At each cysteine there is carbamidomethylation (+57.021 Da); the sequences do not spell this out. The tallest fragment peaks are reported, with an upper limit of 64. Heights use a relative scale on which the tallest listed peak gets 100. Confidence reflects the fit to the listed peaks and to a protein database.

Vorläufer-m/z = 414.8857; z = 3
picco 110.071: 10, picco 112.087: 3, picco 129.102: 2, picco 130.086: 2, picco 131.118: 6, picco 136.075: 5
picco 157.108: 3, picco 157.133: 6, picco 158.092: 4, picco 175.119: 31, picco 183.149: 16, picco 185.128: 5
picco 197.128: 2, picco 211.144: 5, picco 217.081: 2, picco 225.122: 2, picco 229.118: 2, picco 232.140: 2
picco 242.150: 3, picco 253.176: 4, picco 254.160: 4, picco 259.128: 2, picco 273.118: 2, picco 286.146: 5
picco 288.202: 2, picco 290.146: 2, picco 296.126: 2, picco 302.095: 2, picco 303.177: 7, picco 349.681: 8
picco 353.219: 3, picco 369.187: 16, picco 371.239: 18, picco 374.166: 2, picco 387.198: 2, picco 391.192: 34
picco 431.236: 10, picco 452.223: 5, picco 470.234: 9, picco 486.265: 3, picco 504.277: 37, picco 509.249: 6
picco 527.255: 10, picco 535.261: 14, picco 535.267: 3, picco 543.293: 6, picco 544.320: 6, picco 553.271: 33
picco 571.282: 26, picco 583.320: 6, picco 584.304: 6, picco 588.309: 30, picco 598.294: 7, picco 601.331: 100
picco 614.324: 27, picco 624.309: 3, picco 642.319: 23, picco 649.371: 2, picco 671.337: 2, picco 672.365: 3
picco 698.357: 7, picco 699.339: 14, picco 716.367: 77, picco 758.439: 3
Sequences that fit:
- RPDTTAPLTDR (confidence 99%)
Mods: none
Chemical formula: C51H87N17O19
Monoisotopic mass: 1241.6364 Da
Error: -0.9 ppm
Share of listed intensity explained: 60%
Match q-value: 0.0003
Observed mass: 1241.635 Da
Order not shown by the fragments: R1-P2
Peak annotations: y5 at 601.331 | y4 at 504.277 | y3 at 391.192 | b5-H2O at 553.271 | y1 at 175.119 | a6 at 614.324 | b5 at 571.282 | b6 at 642.319 | PL-CO internal at 183.149 | b3 at 369.187 | y10-NH3++ at 535.261 | b4 at 470.234 | y5-NH3 at 584.304 | y5-H2O at 583.320 | b4-H2O at 452.223 | b5++ at 286.146 | PL internal at 211.144 | b2 at 254.160 | y1-NH3 at 158.092 | y6 at 672.365 | y1-H2O at 157.108 | b6-H2O at 624.309 | y4-H2O at 486.265 | immonium R-NH3 at 112.087 | y3-NH3 at 374.166 | y2 at 290.146 | y2-NH3 at 273.118 | DT internal at 217.081

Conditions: Digestion enzyme: trypsin. Acquisition was done on Orbitrap Fusion Lumos.